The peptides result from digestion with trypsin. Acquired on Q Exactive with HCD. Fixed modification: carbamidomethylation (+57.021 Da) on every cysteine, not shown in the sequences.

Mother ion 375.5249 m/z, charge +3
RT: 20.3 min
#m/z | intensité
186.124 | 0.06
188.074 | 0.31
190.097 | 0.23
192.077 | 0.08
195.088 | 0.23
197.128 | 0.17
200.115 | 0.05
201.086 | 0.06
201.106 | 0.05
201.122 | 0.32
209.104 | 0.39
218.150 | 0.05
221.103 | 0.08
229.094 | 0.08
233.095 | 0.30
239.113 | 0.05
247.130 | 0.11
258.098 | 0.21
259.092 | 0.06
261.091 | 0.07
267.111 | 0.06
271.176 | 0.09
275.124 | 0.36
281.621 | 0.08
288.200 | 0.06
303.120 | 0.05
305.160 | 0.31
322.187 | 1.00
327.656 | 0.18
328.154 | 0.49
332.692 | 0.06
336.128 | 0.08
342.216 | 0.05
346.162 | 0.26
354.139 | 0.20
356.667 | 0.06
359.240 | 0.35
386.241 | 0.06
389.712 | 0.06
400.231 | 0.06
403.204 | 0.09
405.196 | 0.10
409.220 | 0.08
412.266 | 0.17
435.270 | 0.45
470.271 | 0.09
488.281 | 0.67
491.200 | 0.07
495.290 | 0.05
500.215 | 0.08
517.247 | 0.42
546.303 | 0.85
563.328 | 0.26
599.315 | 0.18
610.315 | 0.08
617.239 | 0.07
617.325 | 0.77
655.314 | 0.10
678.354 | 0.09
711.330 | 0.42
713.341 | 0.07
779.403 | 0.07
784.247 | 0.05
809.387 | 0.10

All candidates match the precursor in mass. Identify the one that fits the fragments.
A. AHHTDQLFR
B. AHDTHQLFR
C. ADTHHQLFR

The peptide is AHHTDQLFR (A).

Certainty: 99%
Peak labels: b2 (209.10); b5(2+) (281.62); y2-NH3 (305.16); y2 (322.19); b3-H2O (328.15); internal-HTD-H2O (336.13); b3 (346.16); internal-HTD (354.14); y3 (435.27); internal-HHTD (491.20); y4-NH3 (546.30); y4 (563.33); y5 (678.35); y6 (779.40)